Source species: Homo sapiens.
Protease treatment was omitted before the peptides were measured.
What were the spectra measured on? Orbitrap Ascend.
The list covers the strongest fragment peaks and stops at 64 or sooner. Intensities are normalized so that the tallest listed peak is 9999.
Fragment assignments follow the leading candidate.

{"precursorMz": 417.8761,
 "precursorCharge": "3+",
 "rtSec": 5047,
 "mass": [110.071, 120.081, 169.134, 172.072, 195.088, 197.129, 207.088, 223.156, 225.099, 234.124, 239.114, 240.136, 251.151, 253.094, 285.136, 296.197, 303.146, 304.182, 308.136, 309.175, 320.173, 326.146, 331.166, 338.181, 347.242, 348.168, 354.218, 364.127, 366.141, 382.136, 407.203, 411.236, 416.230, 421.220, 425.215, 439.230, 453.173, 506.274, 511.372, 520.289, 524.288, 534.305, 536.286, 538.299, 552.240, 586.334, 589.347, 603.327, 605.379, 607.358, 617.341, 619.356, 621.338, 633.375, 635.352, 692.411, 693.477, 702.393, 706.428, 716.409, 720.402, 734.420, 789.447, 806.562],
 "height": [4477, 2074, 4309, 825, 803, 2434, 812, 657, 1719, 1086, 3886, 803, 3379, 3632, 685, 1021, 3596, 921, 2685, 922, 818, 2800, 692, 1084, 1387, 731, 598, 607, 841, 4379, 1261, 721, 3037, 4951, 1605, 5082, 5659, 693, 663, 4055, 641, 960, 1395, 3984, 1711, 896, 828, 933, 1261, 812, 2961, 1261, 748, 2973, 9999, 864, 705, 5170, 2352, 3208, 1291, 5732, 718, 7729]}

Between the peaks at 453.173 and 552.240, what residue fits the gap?
The distance between the peaks is 99.067, which fits the residue mass of valine (V), 99.068.

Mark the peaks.
110.071: imm H; 120.081: imm F; 225.099: a2; 253.094: b2; 285.136: y2-H2O; 303.146: y2; 364.127: b3-H2O; 382.136: b3; 416.230: y3; 453.173: b4; 552.240: b5; 586.334: y5

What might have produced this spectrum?
DHEAVNGILHF, 99%

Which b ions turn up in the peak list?
b2, b3, b4 and b5.

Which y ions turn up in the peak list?
y2, y3 and y5.

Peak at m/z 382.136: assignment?
m/z 382.136 represents b3, namely the first 3 residues (DHE), charge 1+.